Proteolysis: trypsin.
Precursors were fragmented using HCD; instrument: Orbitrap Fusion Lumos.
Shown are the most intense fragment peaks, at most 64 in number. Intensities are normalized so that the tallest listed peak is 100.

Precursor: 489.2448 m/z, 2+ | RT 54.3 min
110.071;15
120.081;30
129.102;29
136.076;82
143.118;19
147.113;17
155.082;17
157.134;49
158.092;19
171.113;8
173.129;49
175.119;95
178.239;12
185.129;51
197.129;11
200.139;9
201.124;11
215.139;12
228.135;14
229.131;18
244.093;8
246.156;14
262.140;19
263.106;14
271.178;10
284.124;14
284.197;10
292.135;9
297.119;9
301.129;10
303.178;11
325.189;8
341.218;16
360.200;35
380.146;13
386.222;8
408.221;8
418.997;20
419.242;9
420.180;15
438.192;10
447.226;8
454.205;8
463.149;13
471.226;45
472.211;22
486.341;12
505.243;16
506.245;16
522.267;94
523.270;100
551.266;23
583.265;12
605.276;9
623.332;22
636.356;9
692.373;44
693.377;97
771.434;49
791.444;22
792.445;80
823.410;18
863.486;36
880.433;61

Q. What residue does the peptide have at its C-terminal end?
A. Arginine, written R.

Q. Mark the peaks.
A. y1 = 175.119; y3 = 419.242; y5 = 623.332; y7 = 823.410; y8 = 880.433; b2 = 155.082; b3 = 284.124; y1-17 = 158.092; F immonium = 120.081

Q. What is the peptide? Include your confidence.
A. {"PGEAGFPFR": "99%"}

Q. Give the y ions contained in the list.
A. y1, y3, y5, y7 and y8.

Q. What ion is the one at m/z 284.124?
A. The m/z 284.124 peak is b3, meaning the first 3 residues (PGE), charge 1+.

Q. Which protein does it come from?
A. Alanine--tRNA ligase (alaS, Q2RHZ3), residues 268 to 276 (shared; other genes: 1).